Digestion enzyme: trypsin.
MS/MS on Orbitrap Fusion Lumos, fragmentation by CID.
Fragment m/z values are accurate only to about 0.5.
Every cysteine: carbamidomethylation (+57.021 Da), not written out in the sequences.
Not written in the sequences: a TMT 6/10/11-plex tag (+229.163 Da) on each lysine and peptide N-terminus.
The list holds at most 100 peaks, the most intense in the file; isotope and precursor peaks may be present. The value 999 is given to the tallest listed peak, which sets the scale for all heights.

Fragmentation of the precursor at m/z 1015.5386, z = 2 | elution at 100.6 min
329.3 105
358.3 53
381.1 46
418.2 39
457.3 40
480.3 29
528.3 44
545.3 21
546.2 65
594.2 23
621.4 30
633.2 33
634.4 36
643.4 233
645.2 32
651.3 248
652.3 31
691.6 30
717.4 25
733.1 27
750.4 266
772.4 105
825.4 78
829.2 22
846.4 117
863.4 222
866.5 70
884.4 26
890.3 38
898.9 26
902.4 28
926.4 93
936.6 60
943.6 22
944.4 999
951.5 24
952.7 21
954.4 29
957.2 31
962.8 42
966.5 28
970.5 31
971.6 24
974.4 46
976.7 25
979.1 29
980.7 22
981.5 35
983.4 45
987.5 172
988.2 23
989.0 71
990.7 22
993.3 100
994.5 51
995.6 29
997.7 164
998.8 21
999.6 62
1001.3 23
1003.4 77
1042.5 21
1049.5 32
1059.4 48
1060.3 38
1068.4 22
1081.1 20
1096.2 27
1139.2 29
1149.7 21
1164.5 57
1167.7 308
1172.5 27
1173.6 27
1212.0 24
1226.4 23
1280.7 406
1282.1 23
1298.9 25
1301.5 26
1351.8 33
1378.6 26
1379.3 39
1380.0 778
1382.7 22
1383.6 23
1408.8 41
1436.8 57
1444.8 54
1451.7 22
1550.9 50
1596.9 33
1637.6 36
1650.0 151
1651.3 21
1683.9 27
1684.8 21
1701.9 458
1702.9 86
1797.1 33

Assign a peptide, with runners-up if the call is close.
{"VPPETIDSVIVGNVM[+15.9949]QS": 0.99}

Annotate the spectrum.
329.3,b1
381.1,y3
480.3,y4
594.2,y5
633.2,y6-H2O
651.3,y6
750.4,y7
846.4,y8-NH3
863.4,y8
866.5,b6
981.5,b7
1049.5,y10
1149.7,b9-H2O
1164.5,y11
1167.7,b9
1280.7,b10
1351.8,a11
1378.6,y13
1380.0,b11
1408.8,a12
1436.8,b12
1550.9,b13
1650.0,b14
1683.9,y16-H2O
1701.9,y16
1702.9,y16 13C
1797.1,b15

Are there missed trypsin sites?
Count: 0.

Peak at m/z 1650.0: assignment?
You are looking at b14 at m/z 1650.0, which corresponds to the first 14 residues (VPPETIDSVIVGNV), charge 1+.